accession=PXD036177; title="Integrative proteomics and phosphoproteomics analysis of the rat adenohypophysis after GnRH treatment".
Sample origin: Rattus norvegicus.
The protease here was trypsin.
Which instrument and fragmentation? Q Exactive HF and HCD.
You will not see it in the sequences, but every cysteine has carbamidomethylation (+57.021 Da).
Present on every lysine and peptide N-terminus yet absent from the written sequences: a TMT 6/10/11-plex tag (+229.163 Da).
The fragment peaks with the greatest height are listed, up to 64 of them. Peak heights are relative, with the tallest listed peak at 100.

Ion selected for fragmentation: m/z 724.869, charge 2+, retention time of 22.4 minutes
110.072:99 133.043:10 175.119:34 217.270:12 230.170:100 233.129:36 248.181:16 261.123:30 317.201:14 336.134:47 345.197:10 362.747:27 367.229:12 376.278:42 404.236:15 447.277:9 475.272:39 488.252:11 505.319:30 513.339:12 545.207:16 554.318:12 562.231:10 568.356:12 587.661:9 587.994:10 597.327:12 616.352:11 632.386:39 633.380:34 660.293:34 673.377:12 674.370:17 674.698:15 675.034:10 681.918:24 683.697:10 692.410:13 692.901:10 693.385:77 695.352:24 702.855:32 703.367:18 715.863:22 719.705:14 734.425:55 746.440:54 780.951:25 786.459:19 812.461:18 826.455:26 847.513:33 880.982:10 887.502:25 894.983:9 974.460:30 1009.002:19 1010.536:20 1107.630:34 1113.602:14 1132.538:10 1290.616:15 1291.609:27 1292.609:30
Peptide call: unknown
Measured neutral mass: 1447.723 Da